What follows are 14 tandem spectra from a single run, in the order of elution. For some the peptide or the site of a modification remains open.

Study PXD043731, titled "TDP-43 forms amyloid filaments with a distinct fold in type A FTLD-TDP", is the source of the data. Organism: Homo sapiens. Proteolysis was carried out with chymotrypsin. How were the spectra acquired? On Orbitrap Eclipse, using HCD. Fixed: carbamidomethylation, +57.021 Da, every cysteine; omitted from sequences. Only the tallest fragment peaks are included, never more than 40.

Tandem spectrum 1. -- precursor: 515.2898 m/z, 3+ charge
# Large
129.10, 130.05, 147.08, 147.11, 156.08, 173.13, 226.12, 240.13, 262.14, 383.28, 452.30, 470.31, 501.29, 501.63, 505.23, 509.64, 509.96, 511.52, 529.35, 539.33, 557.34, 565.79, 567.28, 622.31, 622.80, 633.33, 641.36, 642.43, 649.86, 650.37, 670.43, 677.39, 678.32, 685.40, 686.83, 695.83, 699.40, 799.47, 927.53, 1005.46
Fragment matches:
y1	147.08
b11++	649.86
b12++	699.40
y1-NH3	130.05
b11-NH3++	641.36
b11++ iso1	650.37
Candidates, best first:
1. KVRQADITRETVQ - toss-up
2. KQRWVTALESVVAG - long shot
The fragments do not clearly separate these candidates.

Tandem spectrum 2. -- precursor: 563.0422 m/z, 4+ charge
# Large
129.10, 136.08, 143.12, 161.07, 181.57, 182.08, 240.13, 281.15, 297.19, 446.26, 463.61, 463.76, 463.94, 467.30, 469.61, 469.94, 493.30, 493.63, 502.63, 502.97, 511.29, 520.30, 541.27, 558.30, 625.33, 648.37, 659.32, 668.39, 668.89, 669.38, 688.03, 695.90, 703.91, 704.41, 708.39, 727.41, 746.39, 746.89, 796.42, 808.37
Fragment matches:
y8	808.37
y12++	625.33
y14++	746.39
b6	659.32
y1-H2O	129.10
a2	161.07
y14++ iso1	746.89
Candidates, best first:
1. GMNDKIVIEKQGKGTADETSK - toss-up

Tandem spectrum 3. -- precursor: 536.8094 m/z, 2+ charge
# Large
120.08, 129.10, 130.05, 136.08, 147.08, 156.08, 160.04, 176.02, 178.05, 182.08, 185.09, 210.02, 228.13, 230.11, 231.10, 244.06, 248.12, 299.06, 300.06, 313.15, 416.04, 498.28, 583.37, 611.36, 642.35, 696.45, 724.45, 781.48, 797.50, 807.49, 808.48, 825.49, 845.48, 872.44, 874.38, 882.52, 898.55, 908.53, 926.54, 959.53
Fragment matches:
y1	147.08
y2	248.12
y7	845.48
y8	959.53
b2	228.13
b4	498.28
b5	611.36
b6	724.45
b7	825.49
b8	926.54
y1-NH3	130.05
y2-H2O	230.11
y2-NH3	231.10
b7-H2O	807.49
b8-H2O	908.53
a5	583.37
a6	696.45
a7	797.50
a8	898.55
Candidates, best first:
1. INNRLITTQ - near certain
Monoisotopic mass: 1071.6037 Da
Mass error: +0.5 ppm
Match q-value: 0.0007
Taxon: Homo sapiens

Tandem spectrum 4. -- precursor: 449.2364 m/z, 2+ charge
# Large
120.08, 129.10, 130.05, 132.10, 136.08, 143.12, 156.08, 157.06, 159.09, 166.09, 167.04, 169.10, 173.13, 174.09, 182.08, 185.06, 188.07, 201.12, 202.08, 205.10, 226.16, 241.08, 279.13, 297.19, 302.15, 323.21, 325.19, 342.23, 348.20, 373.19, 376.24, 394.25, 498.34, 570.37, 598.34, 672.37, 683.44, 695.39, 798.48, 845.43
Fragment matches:
y1	205.10
y2	302.15
y3	373.19
y5	598.34
y6	695.39
y6++	348.20
b2	202.08
b2-NH3	185.06
a2	174.09
internal PKA	297.19
internal PPK	323.21
internal PPKA	394.25
immonium W	159.09
Candidates, best first:
1. SNPPKAPW as its M+1 isotope - near certain
Monoisotopic mass: 895.4552 Da
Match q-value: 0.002
Taxon: Homo sapiens

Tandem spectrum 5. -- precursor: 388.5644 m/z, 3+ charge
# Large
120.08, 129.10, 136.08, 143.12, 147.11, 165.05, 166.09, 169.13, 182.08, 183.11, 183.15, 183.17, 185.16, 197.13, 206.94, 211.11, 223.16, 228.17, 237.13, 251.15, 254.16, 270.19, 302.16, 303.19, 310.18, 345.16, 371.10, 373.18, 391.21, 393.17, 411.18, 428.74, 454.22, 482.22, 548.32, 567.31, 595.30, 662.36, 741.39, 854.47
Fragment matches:
y1	147.11
y6	741.39
y7	854.47
y1-H2O	129.10
a2	185.16
Candidates, best first:
1. VLPLQDHTIK - toss-up

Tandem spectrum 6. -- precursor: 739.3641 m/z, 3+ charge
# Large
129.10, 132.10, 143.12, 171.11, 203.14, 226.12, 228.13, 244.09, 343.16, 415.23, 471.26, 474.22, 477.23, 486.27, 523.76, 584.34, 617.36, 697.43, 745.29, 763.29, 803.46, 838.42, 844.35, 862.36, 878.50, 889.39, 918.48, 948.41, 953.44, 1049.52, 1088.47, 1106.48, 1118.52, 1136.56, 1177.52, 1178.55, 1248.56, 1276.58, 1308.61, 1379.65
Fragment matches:
y8	878.50
b7	838.42
b8	953.44
b8++	477.23
b10	1178.55
Candidates, best first:
1. RHSQTIDDPQCPSGTKILY - toss-up

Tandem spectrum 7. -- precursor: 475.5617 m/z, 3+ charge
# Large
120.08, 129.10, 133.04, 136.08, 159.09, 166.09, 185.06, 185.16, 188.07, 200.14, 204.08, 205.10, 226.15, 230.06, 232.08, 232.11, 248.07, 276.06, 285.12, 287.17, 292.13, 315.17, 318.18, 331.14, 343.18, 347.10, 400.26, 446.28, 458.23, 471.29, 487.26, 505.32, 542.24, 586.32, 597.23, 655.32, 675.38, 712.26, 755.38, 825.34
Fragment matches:
y4	597.23
y5	712.26
y6	825.34
b4	487.26
immonium C(cam)	133.04
Candidates, best first:
1. TKEQLLDRMCM - very likely
Monoisotopic mass: 1423.6622 Da
Mass error: +0.8 ppm
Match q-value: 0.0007
Taxon: Homo sapiens

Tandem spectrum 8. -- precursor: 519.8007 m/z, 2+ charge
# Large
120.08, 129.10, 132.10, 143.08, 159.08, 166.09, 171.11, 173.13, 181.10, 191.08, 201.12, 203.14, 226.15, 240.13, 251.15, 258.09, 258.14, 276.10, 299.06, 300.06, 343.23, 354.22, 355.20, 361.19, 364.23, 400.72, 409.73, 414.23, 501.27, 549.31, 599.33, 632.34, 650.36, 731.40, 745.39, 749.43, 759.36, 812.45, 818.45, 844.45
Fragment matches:
y1	132.10
y2	203.14
b2	251.15
b3	364.23
b6	549.31
b7	650.36
b8	749.43
b9-H2O	818.45
b9-H2O++	409.73
internal GTV-H2O	240.13
internal GTV	258.14
Candidates, best first:
1. HLIAGGTVSAL - near certain
Monoisotopic mass: 1037.5869 Da
Mass error: -0.1 ppm
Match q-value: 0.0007
Taxon: Homo sapiens

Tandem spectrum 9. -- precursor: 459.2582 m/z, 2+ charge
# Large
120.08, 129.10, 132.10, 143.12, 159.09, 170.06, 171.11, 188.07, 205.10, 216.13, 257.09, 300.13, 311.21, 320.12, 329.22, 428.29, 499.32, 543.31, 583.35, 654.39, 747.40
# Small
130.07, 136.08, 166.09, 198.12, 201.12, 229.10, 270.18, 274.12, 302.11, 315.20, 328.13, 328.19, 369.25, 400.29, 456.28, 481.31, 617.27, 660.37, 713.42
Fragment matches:
y1	205.10
y2	320.12
y5	660.37
y6	747.40
b2	171.11
b5	499.32
b7	713.42
y2-H2O	302.11
b5-H2O	481.31
a2	143.12
internal SKI-H2O	311.21
internal VSK	315.20
internal IVD	328.19
internal SKI	329.22
internal VSKI	428.29
internal KIVD	456.28
immonium W	159.09
Candidates, best first:
1. AVSKIVDW - near certain
Monoisotopic mass: 916.5018 Da
Mass error: +0.0 ppm
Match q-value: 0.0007
Taxon: Homo sapiens

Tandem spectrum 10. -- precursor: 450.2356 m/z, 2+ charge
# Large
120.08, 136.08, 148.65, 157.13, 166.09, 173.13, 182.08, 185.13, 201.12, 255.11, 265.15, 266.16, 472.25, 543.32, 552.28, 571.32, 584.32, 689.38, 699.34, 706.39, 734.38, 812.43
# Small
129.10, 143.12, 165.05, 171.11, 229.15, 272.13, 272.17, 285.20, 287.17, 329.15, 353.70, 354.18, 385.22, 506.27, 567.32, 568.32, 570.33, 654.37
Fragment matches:
y1	166.09
y2	329.15
y4	584.32
y5	699.34
y6	812.43
b2	201.12
b4	472.25
b5	571.32
b6	734.38
a2	173.13
a5	543.32
a6	706.39
internal DR	272.13
internal LDR	385.22
immonium F	120.08
immonium Y	136.08
Candidates, best first:
1. SLDRVYF - near certain
Monoisotopic mass: 898.4549 Da
Mass error: +2.0 ppm
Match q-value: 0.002
Taxon: Homo sapiens

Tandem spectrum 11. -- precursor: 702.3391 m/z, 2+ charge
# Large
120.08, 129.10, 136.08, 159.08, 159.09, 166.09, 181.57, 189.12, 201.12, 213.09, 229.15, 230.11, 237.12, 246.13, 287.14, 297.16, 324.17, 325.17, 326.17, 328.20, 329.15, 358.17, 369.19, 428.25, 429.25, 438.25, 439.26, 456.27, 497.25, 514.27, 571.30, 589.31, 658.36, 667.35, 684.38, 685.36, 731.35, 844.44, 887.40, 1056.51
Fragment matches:
y1	166.09
y2	329.15
b2	159.08
b3	287.14
b7	731.35
b8	844.44
b10-H2O	1056.51
immonium F	120.08
immonium Y	136.08
Candidates, best first:
1. SAQGKQMIETYF as its M+1 isotope - near certain
Monoisotopic mass: 1401.6599 Da
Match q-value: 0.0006
Taxon: Homo sapiens

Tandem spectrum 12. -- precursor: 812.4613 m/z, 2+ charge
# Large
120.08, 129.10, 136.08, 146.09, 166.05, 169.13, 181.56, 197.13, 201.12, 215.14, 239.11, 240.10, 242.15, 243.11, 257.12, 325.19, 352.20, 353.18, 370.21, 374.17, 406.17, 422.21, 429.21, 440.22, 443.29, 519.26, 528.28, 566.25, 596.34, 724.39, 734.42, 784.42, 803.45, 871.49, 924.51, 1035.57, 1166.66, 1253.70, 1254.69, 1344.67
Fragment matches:
y4	443.29
y8	871.49
y11	1166.66
y12	1253.70
b2	257.12
b3	370.21
b2-H2O	239.11
b2-NH3	240.10
b3-H2O	352.20
b3-NH3	353.18
b4-NH3	440.22
b7-H2O	734.42
precursor-NH3++	803.45
internal GDKQ	429.21
internal PVVGDK	596.34
Candidates, best first:
1. QQISPVVGDKQPTIL as its M+1 isotope - very likely
Monoisotopic mass: 1621.9039 Da
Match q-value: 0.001
Taxon: Homo sapiens

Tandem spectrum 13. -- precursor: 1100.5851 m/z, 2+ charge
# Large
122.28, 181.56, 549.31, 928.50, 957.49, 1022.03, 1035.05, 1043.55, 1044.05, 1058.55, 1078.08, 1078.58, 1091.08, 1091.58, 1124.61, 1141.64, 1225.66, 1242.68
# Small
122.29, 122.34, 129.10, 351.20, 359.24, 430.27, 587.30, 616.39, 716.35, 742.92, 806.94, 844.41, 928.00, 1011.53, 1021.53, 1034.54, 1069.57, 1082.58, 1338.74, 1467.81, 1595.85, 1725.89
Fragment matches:
y3	359.24
y5	616.39
y10	1141.64
y11	1242.68
y14++	806.94
y16++	928.00
b5	587.30
b6	716.35
b7	844.41
b8	957.49
b9	1058.55
b18++	1034.54
y10-NH3	1124.61
y11-NH3	1225.66
y12-NH3	1338.74
y14-NH3	1595.85
precursor-H2O++	1091.08
precursor-NH3++	1091.58
y16++ iso1	928.50
b18++ iso1	1035.05
Candidates, best first:
1. KSELEEQLTPVAEETRARL as its M+1 isotope - near certain
Monoisotopic mass: 2198.1543 Da
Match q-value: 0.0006
Taxon: Homo sapiens

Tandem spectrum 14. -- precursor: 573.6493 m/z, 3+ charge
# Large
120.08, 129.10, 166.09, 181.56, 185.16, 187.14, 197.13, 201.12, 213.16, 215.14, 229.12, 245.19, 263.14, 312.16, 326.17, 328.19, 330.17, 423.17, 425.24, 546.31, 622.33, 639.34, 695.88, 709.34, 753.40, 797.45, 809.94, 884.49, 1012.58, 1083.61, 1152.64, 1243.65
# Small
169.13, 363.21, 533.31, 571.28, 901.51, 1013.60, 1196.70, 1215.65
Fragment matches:
y1	166.09
y2	263.14
y3	423.17
y6	709.34
y9++	546.31
y11++	639.34
y12++	695.88
y13++	753.40
y14++	809.94
b2	213.16
b3	328.19
a2	185.16
internal IS	201.12
internal LD	229.12
immonium F	120.08
Candidates, best first:
1. VLDLADRLISKACPF as its M+1 isotope - near certain
Monoisotopic mass: 1716.9233 Da
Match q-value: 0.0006
Taxon: Homo sapiens